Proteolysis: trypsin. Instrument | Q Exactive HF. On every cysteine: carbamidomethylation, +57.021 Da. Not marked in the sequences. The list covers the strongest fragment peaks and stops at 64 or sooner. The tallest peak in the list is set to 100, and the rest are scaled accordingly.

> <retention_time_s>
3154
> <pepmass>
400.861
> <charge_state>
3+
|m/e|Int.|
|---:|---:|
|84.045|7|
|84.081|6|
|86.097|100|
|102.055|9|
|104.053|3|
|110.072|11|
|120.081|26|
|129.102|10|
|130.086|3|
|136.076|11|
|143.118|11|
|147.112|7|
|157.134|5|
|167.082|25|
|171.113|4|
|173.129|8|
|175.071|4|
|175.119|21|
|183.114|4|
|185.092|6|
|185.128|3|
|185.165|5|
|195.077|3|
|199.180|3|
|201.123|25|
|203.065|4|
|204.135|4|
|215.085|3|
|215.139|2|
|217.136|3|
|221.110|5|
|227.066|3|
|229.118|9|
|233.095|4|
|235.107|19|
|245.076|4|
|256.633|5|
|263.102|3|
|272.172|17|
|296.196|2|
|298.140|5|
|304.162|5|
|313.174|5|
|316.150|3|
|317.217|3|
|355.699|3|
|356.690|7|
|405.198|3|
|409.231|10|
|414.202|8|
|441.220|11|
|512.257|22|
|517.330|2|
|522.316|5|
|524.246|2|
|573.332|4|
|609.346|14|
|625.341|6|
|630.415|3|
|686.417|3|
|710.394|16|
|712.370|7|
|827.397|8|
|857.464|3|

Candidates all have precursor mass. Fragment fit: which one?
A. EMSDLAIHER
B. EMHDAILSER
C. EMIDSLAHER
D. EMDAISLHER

Choice C (EMIDSLAHER). b and y ions matched in the spectrum: 6 for A, 2 for B, 12 for C and 4 for D.

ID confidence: near certain
Matched peaks: 84.045 is Imm-E-H2O, 86.097 is Imm-L/I, 102.055 is a1, 104.053 is Imm-M, 110.072 is Imm-H, 157.134 is internal LA-CO, 173.129 is internal SL-CO, 175.071 is internal DS-CO, 175.119 is y1, 183.114 is internal SL-H2O, 185.128 is internal LA, 201.123 is internal SL, 203.065 is internal DS, 221.110 is y3^2+, 229.118 is internal ID, 233.095 is a2, 256.633 is y4^2+, 298.140 is internal IDS-H2O, 304.162 is y2, 313.174 is y5^2+, 316.150 is internal IDS, 356.690 is y6^2+, 405.198 is y7-H2O^2+, 414.202 is y7^2+, 441.220 is y3, 512.257 is y4, 625.341 is y5, 712.370 is y6, 827.397 is y7